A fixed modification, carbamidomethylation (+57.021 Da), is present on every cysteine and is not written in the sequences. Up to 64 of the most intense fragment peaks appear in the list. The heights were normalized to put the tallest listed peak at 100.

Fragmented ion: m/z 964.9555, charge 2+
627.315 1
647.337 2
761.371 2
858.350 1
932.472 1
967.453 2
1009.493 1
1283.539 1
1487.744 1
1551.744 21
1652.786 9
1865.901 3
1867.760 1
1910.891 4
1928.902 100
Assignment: FETPGIM[Oxidation]QFTNEEK[hydroxyisobutyryl]R [tentative, 40%]
Fragment matches:
b6-H2O: 627.315
y4: 647.337
y5: 761.371
y7: 1009.493
y12-CH4SO: 1487.744
y12: 1551.744
y13: 1652.786
precursor: 1928.902

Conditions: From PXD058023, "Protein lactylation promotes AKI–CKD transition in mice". The sample was prepared from Mus musculus. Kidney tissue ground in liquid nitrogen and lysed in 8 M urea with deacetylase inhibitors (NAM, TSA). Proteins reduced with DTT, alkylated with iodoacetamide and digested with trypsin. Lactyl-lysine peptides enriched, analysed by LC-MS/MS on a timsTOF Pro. Recorded for this sample: material: kidney. Protease for the digest: trypsin. Spectrometer: timsTOF Pro. Fragment m/z values are singly charged equivalents where a charge could be assigned, and as recorded otherwise.